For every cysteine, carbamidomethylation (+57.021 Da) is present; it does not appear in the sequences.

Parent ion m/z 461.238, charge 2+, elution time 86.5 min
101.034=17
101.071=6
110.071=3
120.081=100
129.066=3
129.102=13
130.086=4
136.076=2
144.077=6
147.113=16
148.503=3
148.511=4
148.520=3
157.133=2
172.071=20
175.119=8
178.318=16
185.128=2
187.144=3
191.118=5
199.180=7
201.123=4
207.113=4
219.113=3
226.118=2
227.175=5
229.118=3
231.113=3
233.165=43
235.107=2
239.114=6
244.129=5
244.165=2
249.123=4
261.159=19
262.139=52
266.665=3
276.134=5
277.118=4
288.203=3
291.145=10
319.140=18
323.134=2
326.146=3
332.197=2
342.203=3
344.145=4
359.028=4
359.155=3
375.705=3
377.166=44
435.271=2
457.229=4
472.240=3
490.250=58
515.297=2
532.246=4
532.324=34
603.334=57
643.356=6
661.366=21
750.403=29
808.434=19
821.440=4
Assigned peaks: 120.081 immonium F, 490.250 y4, 603.334 y5, 262.139 y2, 377.166 y3, 233.165 int(FL-CO), 750.403 y6, 172.071 b2, 261.159 int(FL), 319.140 b3, 101.034 b1, 147.113 y1, 129.102 y1-H2O, 291.145 a3, 199.180 int(LI-CO), 144.077 a2, 244.129 y2-H2O, 191.118 int(AF-CO), 227.175 int(LI), 344.145 int(IDD), 821.440 y7, 130.086 y1-NH3, 457.229 int(LIDD), 201.123 int(ID-CO), 219.113 int(AF), 229.118 int(ID), 472.240 y4-H2O, 359.155 y3-H2O, 375.705 y6²⁺, 342.203 int(LID), 332.197 int(AFL)
Leading candidate: [Carbamyl]-GAFLIDDK
Match probability: 0.90
Modified residues: carbamylation on the N-terminus
Chemical formula: C41H64N10O14
Monoisotopic mass: 920.4603 Da
Intensity explained: 74%
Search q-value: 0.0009
Order not shown by the fragments: none

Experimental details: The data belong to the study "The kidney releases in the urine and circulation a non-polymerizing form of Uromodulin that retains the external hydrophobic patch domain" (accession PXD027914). The peptides result from digestion with trypsin. Fragmented using HCD.